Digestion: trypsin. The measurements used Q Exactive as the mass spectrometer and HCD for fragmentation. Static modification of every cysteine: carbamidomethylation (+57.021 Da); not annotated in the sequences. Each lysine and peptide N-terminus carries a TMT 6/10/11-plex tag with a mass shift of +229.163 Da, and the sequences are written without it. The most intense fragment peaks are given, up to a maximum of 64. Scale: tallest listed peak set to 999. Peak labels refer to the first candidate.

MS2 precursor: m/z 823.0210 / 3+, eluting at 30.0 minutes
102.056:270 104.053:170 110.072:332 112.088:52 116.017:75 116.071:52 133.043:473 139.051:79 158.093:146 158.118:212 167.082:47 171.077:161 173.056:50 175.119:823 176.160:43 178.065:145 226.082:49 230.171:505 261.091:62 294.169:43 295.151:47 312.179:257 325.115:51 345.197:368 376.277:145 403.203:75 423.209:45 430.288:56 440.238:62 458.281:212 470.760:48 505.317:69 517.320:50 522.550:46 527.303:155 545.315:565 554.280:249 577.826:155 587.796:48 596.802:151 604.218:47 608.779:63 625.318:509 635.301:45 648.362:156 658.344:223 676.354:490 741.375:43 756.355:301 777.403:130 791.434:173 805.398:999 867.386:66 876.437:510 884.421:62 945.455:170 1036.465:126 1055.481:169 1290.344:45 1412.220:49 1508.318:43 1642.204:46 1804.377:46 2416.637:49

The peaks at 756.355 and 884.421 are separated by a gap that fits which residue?
The two peaks differ by 128.066; this matches glutamine (Q), residue mass 128.059.

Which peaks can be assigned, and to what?
immonium E: 102.056
immonium M: 104.053
immonium H: 110.072
immonium R-NH3: 112.088
immonium C(cam): 133.043
y1-NH3: 158.093
internal DG: 173.056
y1: 175.119
whole tag: 230.171
internal ME: 261.091
y2-H2O: 294.169
y2-NH3: 295.151
y2: 312.179
b1: 345.197
y3-NH3: 423.209
a2: 430.288
y3: 440.238
b2: 458.281
a3: 517.320
b3-H2O: 527.303
b3: 545.315
y4: 554.280
y5: 625.318
a4: 648.362
b4-H2O: 658.344
b4: 676.354
y6: 756.355
a5: 777.403
b5: 805.398
y7-NH3: 867.386
b6: 876.437
y7: 884.421
b7: 1036.465
y9: 1055.481

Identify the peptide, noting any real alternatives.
{"DISMEACCTDGNQMANQHR": "99%"}

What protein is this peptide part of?
Fibulin-1 (Fbln1, Q08879), residues 30 to 48.

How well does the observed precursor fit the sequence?
Calc. m/z 823.0189, error +2.6 ppm.